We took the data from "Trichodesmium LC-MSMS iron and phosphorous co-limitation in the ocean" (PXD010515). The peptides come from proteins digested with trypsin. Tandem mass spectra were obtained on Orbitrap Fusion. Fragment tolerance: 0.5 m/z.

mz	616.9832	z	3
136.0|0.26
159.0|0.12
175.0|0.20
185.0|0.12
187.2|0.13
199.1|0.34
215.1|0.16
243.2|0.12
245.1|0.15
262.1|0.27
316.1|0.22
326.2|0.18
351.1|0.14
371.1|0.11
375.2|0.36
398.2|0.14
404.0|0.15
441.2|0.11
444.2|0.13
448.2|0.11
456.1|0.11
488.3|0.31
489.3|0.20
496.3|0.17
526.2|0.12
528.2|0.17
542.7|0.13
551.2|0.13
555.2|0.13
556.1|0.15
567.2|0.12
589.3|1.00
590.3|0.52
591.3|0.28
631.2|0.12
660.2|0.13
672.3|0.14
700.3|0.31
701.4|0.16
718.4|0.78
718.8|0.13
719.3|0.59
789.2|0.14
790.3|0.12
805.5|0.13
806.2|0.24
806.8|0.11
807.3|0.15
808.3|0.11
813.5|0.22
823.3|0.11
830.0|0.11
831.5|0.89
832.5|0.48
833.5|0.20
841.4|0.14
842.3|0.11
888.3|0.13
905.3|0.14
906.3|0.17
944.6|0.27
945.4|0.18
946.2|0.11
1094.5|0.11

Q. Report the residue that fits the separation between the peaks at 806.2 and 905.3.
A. The spacing comes out at 99.1. That corresponds to valine (V), residue mass 99.1.

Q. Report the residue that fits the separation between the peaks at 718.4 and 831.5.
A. Gap 113.1: leucine or isoleucine (L/I), residue mass 113.1.

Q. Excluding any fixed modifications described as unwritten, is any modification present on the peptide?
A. Yes, as follows: oxidation on M2.

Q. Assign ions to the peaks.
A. 175.0 -> y1 | 245.1 -> y2-NH3 or y4++ | 262.1 -> y2 | 316.1 -> b3-H2O | 375.2 -> y3 | 444.2 -> b8-H2O++ or b4-H2O | 488.3 -> y4 | 589.3 -> y5 | 631.2 -> b11++ | 660.2 -> b6-NH3 | 672.3 -> b12-H2O++ | 700.3 -> y6-H2O | 718.4 -> y6 | 789.2 -> b7-NH3 | 806.2 -> b7 | 813.5 -> y7-H2O | 831.5 -> y7 | 832.5 -> y7 isotope | 905.3 -> b8 | 944.6 -> y8 | 945.4 -> y8 isotope

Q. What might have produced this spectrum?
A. GM(+15.99)EQQSEVILETLLSR (99%)

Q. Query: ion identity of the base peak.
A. The identity of the m/z 589.3 peak is y5: the last 5 residues (TLLSR), charge 1+.

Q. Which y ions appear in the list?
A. y1, y2, y3, y4, y5, y6, y7 and y8.

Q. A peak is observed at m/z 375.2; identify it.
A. The m/z 375.2 peak is y3, meaning the last 3 residues (LSR), charge 1+.